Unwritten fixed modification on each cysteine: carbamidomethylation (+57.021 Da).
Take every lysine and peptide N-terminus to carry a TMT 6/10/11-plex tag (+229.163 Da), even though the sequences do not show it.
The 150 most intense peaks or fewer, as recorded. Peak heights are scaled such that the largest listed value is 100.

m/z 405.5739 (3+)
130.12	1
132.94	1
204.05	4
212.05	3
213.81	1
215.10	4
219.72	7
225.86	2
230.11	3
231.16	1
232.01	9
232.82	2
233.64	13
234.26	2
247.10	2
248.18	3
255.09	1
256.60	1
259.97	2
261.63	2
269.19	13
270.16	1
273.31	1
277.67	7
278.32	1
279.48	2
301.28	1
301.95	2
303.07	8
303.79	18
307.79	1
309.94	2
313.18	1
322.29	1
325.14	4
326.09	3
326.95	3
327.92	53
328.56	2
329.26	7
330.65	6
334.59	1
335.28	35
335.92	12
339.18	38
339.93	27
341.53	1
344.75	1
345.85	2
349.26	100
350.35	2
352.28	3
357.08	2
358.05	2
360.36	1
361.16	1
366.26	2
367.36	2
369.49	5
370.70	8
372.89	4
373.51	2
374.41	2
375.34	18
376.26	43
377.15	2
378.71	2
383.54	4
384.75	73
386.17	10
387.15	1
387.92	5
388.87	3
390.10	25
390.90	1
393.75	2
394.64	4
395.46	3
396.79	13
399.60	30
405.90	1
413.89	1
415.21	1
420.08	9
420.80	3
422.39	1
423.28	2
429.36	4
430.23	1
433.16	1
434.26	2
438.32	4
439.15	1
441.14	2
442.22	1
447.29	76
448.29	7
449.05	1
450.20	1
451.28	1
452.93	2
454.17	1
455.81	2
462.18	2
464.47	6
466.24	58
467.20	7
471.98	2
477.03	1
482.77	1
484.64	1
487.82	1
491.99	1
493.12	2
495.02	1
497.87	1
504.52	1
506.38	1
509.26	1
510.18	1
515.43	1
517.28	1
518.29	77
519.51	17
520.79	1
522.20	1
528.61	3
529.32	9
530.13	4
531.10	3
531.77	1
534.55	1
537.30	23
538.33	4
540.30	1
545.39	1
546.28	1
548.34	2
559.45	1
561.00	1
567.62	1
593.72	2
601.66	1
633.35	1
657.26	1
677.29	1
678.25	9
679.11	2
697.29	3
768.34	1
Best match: VHACAAK
Assignment confidence: secure
Other possibilities: -
Molecular formula: C47[13C]8H93N13[15N]2O13S; Monoisotopic mass: 1213.7007 Da; Mass error: -0.7 ppm; Matched intensity: 53%; Bond coverage: 6 of 6; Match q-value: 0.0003; Residues the ladder does not order: none
What each peak is: 233.64 (b2^2+), 269.19 (b3^2+), 329.26 (b1), 349.26 (b4^2+), 375.34 (y5^2+), 376.26 (y1), 377.15 (y1 isotope), 384.75 (b5^2+), 399.60 (precursor-H2O^3+), 420.08 (b6^2+), 438.32 (a2), 447.29 (y2), 466.24 (b2), 467.20 (b2 isotope), 518.29 (y3), 537.30 (b3), 538.33 (b3 isotope), 678.25 (y4), 679.11 (y4 isotope), 697.29 (b4)

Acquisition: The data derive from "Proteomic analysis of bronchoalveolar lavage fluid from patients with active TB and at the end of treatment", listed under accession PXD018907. This sample is of Homo sapiens origin. Sample details: material: bronchoalveolar lavage fluid supernatant; mixed groups: active TB pretreatment and end of treatment in one TMT set; extract: albumin and IgG depleted, C18 StageTip fractionated peptides; fraction: fraction 5. The proteins underwent trypsin digestion. Mass spectrometer Orbitrap Fusion Lumos, fragmentation CID. MS2 resolution: low (0.5 m/z tolerance).